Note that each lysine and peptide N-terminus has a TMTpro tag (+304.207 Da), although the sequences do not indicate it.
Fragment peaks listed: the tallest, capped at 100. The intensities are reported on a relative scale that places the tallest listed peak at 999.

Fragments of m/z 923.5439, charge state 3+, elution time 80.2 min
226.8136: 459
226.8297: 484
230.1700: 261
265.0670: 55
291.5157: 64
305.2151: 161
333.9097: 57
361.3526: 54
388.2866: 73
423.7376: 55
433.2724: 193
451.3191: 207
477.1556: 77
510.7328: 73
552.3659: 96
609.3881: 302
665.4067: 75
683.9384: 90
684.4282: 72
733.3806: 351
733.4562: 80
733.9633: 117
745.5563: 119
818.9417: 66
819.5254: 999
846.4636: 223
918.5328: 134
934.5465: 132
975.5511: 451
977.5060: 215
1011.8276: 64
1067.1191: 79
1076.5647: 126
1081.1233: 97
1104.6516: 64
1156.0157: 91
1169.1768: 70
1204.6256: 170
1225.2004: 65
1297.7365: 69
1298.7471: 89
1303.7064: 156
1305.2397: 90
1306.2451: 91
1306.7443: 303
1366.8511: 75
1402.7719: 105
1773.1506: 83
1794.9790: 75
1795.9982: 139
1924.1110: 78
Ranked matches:
#1 QGQDLMVQVVKDPLGTK: 99%
Modifications: only the fixed ones | Elemental formula: C104[13C]21H213N25[15N]6O35S | Theoretical neutral mass: 2767.6088 Da | Precursor mass error: +0.4 ppm | Bonds covered: 13 of 16 | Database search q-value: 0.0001 | Observed mass: 2767.610 Da | Residues the ladder does not order: G2-D4, P13-L14
Interpreted peaks: 451.32 y1 +K; 552.37 y2 +T; 609.39 y3 +G; 819.53 y5 +PL; 934.55 y6 +D; 1366.85 y7 +K; 683.94 y7 2+; 733.46 y8 2+ +V; 433.27 b1 +Q; 733.38 b4 +GQD; 846.46 b5 +L; 977.51 b6 +M; 1076.56 b7 +V; 1204.63 b8 +Q; 1303.71 b9 +V; 1402.77 b10 +V; 975.55 b12 2+ +KD; 1067.12 y14-H2O 2+; 305.22 cleaved tag; 733.96 y8 2+ M+1

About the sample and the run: Digested with trypsin. Analysis was carried out on Orbitrap Fusion Lumos.